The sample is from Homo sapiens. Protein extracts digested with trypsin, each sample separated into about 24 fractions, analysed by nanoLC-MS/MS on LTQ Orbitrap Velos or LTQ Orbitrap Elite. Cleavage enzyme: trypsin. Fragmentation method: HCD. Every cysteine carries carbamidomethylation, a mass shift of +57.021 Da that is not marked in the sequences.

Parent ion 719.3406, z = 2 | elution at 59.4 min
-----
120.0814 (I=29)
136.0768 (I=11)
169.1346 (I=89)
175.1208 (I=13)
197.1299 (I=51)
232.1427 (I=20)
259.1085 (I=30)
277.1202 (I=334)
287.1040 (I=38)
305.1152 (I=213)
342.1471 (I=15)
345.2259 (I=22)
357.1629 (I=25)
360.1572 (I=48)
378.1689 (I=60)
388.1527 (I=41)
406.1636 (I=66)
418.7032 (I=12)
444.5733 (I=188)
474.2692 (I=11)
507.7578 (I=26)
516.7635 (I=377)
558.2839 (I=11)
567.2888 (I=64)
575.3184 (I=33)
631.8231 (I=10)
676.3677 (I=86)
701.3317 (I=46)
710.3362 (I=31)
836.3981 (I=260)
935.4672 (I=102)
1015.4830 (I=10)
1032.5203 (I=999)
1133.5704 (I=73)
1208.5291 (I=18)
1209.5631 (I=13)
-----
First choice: [Acetyl]-DFTPVCTTELGR (prob. 0.99)
Modified residues: acetylation on the N-terminus
Molecular formula: C61H96N16O22S
Precursor error: +4.2 ppm
Explained intensity: 89%
Cleavages seen: 10 of 11
Protein: Peroxiredoxin-6 (PRDX6, P30041)
Protein's organism: Homo sapiens
Identified fragments:
120.08 immonium F
169.13 internal-PV-CO
175.12 y(1)
197.13 internal-PV
232.14 y(2)
277.12 a(2)
287.10 b(2)-H2O
305.12 b(2)
345.23 y(3)
357.16 internal-PVC
378.17 a(3)
388.15 b(3)-H2O
406.16 b(3)
418.70 y(7)++
474.27 y(4)
507.76 y(9)-H2O++
516.76 y(9)++
567.29 y(10)++
575.32 y(5)
631.82 y(11)-H2O++
676.37 y(6)
710.34 parent-H2O++
836.40 y(7)
935.47 y(8)
1032.52 y(9)
1133.57 y(10)